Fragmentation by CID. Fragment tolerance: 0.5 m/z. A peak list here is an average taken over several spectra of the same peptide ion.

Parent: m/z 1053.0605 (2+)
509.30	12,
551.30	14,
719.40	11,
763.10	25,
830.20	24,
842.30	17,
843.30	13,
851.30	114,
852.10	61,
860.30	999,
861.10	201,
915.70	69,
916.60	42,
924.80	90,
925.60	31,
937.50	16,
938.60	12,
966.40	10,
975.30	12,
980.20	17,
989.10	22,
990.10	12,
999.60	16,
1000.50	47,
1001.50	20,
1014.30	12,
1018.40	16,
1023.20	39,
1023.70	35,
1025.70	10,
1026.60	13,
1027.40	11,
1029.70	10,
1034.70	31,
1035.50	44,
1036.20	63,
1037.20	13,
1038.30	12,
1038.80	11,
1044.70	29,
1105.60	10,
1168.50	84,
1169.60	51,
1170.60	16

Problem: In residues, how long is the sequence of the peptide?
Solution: The peptide is 20 residues long.

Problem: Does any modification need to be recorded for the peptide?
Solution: No, none.

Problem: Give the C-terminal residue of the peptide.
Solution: It is arginine (R).

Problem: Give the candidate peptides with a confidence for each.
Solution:
1) KEEPPSLRPAPPPISGGGYR [99%]

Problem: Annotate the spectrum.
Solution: 860.30 (y17++), 851.30 (y17-H2O++), 924.80 (y18++), 1168.50 (y12+), 1169.60 (y12+ isotope), 1000.50 (y10+), 1034.70 (b9+), 763.10 (y15++), 989.10 (y19++), 1001.50 (y10+ isotope)

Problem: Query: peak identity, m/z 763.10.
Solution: m/z 763.10 is assigned as y15++, that is, the last 15 residues (SLRPAPPPISGGGYR), charge 2+.

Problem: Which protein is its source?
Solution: Fibrinogen beta chain (Fgb, P14480), residues 41 to 60.

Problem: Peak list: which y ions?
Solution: y10, y12, y15, y17, y18 and y19.

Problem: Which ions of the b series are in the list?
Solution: b9.